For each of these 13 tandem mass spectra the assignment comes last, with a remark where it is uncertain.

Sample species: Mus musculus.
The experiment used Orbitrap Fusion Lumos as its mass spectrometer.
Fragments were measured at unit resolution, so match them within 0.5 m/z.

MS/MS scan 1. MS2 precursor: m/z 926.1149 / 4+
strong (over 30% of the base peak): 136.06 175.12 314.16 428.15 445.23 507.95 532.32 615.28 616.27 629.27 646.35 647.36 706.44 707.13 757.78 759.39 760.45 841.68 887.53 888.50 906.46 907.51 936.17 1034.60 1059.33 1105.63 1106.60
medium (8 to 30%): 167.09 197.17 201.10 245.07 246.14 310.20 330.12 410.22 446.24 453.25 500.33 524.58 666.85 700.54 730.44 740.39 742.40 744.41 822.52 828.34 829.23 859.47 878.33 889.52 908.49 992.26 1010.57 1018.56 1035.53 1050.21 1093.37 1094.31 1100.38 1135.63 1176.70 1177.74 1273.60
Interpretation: VREDDEDS[+79.9663]DDDGS[+79.9663]DEEIDESLAAQFLNSGNVR
Certainty: toss-up
Alternative assignments: VREDDEDS[+79.9663]DDDGSDEEIDES[+79.9663]LAAQFLNSGNVR - long shot; VREDDEDSDDDGS[+79.9663]DEEIDES[+79.9663]LAAQFLNSGNVR - long shot
Fragment assignments, taking the likeliest candidate:
y6 646.35
y7 759.39
y8 906.46
y8 M+1 907.51
y7 M+1 760.45
y6 M+1 647.36
y4 445.23
y10 1105.63
y5 532.32
b5 615.28
y9 1034.60
y10 M+1 1106.60
y1 175.12
b4 500.33
y9 M+1 1035.53
b6 744.41
b17-H3PO4 2+ 992.26
y7-NH3 742.40
y11 1176.70
b18-H3PO4 2+ 1050.21

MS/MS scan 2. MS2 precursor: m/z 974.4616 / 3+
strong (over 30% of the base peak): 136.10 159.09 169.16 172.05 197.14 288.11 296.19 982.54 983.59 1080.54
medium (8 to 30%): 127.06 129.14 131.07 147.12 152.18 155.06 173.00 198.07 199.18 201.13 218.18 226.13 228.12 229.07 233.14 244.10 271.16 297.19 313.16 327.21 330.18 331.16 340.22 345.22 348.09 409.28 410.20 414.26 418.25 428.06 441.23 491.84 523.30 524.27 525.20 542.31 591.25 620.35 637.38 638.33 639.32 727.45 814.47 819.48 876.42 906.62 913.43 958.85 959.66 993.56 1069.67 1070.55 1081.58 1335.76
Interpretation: GNVPVVLNNPYSENEQSPASGKQS[+79.9663]PTK
Certainty: very likely
Alternative assignments: n/a
Fragment assignments:
b2 172.05
y10-H3PO4 982.54
y10 1080.54
immonium Y 136.10
y3 345.22
b2-NH3 155.06
y10 M+1 1081.58
y3-H2O 327.21
y7-H3PO4 727.45
y5-H3PO4 542.31
y1-H2O 129.14
b3 271.16
y11-H3PO4 1069.67
y4-H3PO4 414.26
y1 147.12
a4 or b7 2+ 340.22
y11-H3PO4 M+1 1070.55

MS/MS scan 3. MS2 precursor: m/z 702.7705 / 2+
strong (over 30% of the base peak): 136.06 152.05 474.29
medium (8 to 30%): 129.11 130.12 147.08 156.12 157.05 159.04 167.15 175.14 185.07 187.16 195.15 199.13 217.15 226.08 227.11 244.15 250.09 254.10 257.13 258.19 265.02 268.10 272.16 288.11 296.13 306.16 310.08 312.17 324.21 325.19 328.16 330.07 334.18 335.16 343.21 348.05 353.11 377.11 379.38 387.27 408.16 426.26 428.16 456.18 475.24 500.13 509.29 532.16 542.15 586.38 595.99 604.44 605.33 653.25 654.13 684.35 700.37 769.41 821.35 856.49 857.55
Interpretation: S[+79.9663]PSVSS[+79.9663]PEPTEK
Certainty: likely
Alternative assignments: SPS[+79.9663]VSS[+79.9663]PEPTEK - long shot; S[+79.9663]PSVS[+79.9663]SPEPTEK - long shot; SPSVS[+79.9663]S[+79.9663]PEPTEK - long shot
Fragment assignments, taking the likeliest candidate:
y4 474.29
y1-H2O 129.11
b3-H3PO4 254.10
y1 147.08
y6 700.37
b4-H3PO4 353.11
y2-H2O 258.19
y4 M+1 475.24
y8-H3PO4 856.49
y7-H3PO4 769.41
b3-H2O 334.18
b2-H3PO4 167.15
b2 265.02
y3 377.11
a3 324.21

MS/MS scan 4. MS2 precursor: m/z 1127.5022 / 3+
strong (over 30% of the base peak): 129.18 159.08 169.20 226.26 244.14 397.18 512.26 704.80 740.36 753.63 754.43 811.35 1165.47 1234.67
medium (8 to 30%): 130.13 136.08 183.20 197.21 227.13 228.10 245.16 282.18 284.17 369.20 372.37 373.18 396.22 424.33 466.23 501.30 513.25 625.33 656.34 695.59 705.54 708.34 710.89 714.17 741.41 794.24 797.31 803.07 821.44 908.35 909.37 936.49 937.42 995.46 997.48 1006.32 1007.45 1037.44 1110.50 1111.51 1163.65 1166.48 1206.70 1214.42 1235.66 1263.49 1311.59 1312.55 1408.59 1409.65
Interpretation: no reliable match

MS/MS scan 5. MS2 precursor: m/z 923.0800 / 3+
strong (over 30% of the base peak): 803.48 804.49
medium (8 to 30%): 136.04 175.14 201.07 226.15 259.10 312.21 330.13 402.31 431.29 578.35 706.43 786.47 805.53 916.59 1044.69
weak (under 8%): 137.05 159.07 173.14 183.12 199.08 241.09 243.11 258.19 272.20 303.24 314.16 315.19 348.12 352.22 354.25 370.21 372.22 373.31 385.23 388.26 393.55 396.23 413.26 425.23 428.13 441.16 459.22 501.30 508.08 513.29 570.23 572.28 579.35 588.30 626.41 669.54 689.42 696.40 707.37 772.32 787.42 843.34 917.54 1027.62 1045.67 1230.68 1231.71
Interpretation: EAEEELAASGGQS[+79.9663]PTGEQIPQFQQR
Certainty: likely
Alternative assignments: EAEEELAAS[+79.9663]GGQSPTGEQIPQFQQR - long shot; EAEEELAASGGQSPT[+79.9663]GEQIPQFQQR - long shot
Fragment assignments, taking the likeliest candidate:
y6 803.48
y6 M+1 804.49
y4 578.35
y6 2+ 402.31
b3 330.13
y1 175.14
b2 201.07
y6-NH3 786.47
y7 916.59
y3 431.29
y8 1044.69
y5 706.43
b3-H2O 312.21
y10 1230.68
y2 303.24
b4 459.22
y4 M+1 579.35
b5 588.30
b5-H2O 570.23
a2 173.14
y8 M+1 1045.67
b2-H2O 183.12
y10 M+1 1231.71
y5-NH3 689.42
y3-H2O 413.26
y6-NH3 M+1 787.42
b7 772.32
b8 843.34
y8-NH3 1027.62

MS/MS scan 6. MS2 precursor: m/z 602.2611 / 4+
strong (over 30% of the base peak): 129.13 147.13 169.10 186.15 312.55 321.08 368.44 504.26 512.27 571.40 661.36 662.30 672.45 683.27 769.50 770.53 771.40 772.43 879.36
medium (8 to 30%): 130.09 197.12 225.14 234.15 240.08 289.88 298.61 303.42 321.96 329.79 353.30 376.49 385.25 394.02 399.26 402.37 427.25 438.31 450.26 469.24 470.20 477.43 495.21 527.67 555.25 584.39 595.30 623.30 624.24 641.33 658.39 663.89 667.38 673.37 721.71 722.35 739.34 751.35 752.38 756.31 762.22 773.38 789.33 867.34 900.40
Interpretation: GKES[+79.9663]QEQPVSDSHQQPNESSK
Certainty: near certain
Alternative assignments: n/a
Fragment assignments:
y12 2+ 672.45
y6 661.36
y1-H2O 129.13
y3 321.08
y14 2+ 770.53
b5-H3PO4 512.27
b2 186.15
y1 147.13
y10 2+ 571.40
y6 M+1 662.30
b7-H3PO4 769.50
b6-H3PO4 641.33
y13 2+ or b20-H3PO4 3+ 721.71
y2 234.15
b7 867.34
y8-NH3 900.40
b7-H3PO4 2+ 385.25
b11-H3PO4 2+ 584.39
b6 739.34
y7 789.33
y4 450.26

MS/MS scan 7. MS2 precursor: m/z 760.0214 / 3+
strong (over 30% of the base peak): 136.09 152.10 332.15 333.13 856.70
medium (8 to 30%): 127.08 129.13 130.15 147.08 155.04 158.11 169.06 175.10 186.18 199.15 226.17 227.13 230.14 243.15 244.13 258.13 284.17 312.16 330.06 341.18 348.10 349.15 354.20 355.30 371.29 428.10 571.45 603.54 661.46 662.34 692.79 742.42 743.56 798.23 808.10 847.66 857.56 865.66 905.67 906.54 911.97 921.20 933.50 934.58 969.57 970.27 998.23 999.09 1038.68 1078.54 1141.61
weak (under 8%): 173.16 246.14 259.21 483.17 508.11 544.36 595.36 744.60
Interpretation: NAGPEPETSRPSPLGSYS[+79.9663]PVR
Certainty: very likely
Alternative assignments: NAGPEPETSRPSPLGS[+79.9663]YSPVR - long shot
Fragment assignments, taking the likeliest candidate:
y16-H3PO4 2+ or y15 2+ 856.70
immonium Y 136.09
b2 186.18
y19-H3PO4 2+ 998.23
y3 371.29
y16 2+ or b18-H3PO4 2+ 905.67
a2 or y1-NH3 158.11
y1 175.10
y17 2+ 970.27
y15-H3PO4 2+ 808.10
b2-NH3 169.06
b3 243.15
y3-NH3 354.20
y11-H3PO4 1141.61
y17-H3PO4 2+ 921.20
b12-H2O 2+ or y5-H3PO4 603.54

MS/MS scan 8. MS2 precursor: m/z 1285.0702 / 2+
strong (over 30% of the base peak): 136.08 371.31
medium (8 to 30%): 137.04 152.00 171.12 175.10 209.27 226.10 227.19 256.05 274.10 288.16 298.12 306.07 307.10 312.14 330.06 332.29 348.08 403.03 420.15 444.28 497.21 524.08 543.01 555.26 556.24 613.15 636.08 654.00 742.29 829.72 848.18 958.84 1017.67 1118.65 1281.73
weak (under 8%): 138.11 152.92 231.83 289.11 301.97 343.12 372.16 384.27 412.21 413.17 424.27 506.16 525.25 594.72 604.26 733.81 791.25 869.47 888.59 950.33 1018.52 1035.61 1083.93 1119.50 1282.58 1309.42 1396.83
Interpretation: unknown

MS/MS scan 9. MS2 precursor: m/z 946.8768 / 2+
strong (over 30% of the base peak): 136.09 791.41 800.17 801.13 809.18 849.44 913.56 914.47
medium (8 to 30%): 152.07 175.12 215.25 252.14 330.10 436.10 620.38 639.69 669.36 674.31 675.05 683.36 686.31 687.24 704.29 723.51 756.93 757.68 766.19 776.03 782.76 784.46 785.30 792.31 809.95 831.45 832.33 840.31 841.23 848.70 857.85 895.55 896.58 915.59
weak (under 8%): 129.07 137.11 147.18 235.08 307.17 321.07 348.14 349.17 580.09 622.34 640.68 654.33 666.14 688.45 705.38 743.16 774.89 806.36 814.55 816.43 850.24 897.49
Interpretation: no reliable match

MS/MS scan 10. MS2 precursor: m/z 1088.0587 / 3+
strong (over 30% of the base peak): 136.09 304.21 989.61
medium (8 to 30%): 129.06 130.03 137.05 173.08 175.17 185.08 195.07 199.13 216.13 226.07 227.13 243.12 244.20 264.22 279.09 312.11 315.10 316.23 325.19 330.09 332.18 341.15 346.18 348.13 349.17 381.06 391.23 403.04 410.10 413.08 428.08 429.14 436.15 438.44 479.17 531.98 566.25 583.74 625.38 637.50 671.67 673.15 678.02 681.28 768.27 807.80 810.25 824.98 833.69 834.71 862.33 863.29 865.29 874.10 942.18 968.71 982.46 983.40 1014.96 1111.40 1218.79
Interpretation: no confident match

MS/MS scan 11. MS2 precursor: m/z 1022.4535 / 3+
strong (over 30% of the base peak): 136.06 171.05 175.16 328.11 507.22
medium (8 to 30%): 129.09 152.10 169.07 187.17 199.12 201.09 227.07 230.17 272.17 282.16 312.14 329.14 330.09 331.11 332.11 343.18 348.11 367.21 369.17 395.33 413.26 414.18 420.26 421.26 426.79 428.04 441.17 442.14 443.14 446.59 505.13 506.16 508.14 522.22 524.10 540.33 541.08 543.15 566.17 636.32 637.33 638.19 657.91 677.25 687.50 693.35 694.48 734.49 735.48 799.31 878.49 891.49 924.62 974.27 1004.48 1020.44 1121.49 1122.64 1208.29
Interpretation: unassigned

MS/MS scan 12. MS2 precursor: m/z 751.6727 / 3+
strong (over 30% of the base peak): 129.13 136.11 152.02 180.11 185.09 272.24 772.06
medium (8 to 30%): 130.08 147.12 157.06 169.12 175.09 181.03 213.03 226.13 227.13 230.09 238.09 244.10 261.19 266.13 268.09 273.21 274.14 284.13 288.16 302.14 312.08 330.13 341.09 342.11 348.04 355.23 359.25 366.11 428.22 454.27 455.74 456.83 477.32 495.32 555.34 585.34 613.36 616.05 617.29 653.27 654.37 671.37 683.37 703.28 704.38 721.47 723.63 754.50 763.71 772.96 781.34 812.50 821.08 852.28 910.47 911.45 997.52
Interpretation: SPVAEEPGGSGSNSSETKLS[+79.9663]PR
Certainty: very likely
Alternative assignments: SPVAEEPGGSGSNSSET[+79.9663]KLSPR - long shot
Fragment assignments, taking the likeliest candidate:
y2 272.24
y16-H3PO4 2+ or y15 2+ 772.06
b2 185.09
b3 284.13
a2 or y1-H2O 157.06
y7 910.47
y7 2+ 455.74
b4 355.23
y7-H3PO4 812.50
y6-H3PO4 683.37
b6 613.36
y8 997.52
y1 175.09
y6 781.34
y4-H3PO4 454.27
b3-H2O 266.13
b13 2+ or a6 585.34
y16 2+ 821.08
y15-H3PO4 2+ 723.63

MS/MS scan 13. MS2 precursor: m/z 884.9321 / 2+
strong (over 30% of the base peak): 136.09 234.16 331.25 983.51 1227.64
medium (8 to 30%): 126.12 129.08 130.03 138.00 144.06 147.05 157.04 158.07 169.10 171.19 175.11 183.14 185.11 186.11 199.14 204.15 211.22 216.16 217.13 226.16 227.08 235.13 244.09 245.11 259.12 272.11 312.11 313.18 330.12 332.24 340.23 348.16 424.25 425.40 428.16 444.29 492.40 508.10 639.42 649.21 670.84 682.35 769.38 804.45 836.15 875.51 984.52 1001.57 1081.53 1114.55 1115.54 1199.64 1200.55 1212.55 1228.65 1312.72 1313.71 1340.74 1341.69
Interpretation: S[+79.9663]LDRLDSVDMLLPSK
Certainty: likely
Alternative assignments: SLDRLDS[+79.9663]VDMLLPSK - long shot
Fragment assignments, taking the likeliest candidate:
y3 331.25
b9-H3PO4 983.51
b11-H3PO4 1227.64
y2 234.16
b12-H3PO4 1340.74
y1 147.05
b10-H3PO4 1114.55
parent-H3PO4 2+ 836.15
y1-H2O 129.08
b9-H3PO4 2+ 492.40
b9 1081.53
b9-H3PO4 M+1 984.52
y11-H2O 1199.64
y3-H2O 313.18
b10 1212.55
b12-H3PO4 M+1 1341.69
b11-H3PO4 M+1 1228.65
b12-H3PO4 2+ 670.84
b6-H3PO4 682.35
y2-NH3 217.13
y4 444.29
b10-H3PO4 M+1 1115.54
y11-H2O M+1 1200.55
y2-H2O 216.16
b2-H3PO4 183.14
b7-H3PO4 769.38